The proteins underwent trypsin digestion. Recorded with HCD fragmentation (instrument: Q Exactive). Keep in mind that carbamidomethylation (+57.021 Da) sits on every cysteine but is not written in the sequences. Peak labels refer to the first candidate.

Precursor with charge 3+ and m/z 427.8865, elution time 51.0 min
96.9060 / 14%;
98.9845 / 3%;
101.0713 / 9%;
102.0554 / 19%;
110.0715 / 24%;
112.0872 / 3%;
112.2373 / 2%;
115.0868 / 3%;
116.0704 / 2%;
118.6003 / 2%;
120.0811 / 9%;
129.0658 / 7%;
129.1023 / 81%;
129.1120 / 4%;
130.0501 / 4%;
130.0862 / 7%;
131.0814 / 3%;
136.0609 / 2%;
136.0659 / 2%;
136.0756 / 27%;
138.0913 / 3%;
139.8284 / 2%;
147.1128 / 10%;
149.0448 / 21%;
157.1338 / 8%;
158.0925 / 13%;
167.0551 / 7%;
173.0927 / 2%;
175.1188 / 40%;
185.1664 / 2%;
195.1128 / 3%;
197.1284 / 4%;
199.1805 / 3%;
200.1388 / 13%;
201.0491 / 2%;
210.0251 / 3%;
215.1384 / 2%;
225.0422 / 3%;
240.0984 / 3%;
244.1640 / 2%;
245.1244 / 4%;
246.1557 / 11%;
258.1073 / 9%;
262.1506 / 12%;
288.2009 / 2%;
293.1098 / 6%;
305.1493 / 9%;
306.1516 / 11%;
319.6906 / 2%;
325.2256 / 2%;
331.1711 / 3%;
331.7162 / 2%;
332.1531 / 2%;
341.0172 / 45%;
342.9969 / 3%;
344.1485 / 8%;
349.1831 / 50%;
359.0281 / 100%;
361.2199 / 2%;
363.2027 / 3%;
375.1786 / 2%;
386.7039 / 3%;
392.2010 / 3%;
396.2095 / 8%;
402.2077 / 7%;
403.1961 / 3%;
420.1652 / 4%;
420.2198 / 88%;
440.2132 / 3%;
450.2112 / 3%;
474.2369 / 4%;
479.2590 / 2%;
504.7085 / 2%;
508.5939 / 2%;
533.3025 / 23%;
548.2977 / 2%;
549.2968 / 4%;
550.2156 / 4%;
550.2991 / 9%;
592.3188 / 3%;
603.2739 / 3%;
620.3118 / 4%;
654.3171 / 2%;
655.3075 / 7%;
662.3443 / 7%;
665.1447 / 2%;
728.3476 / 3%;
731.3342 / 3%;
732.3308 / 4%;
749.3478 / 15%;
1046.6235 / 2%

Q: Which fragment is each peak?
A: 175.1188 -> y1+ +R, 262.1506 -> y2+ +S, 349.1831 -> y3+ +S, 420.2198 -> y4+ +A, 533.3025 -> y5+ +L, 662.3443 -> y6+ +E, 200.1388 -> b2+ +AK, 363.2027 -> b3+ +Y, 620.3118 -> b5+ +EQ, 749.3478 -> b6+ +E, 375.1786 -> b6++, 158.0925 -> y1-NH3+, 245.1244 -> y2-NH3+, 331.1711 -> y3-H2O+, 332.1531 -> y3-NH3+, 402.2077 -> y4-H2O+, 403.1961 -> y4-NH3+, 386.7039 -> y7-H2O++, 474.2369 -> b4-H2O+, 603.2739 -> b5-NH3+, 731.3342 -> b6-H2O+, 550.2156 -> int. YEQE, 101.0713 -> imm. Q, 102.0554 -> imm. E, 112.0872 -> imm. R-NH3, 129.1120 -> imm. R, 136.0756 -> imm. Y

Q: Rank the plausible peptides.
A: AKYEQELASSR (prob. 0.98)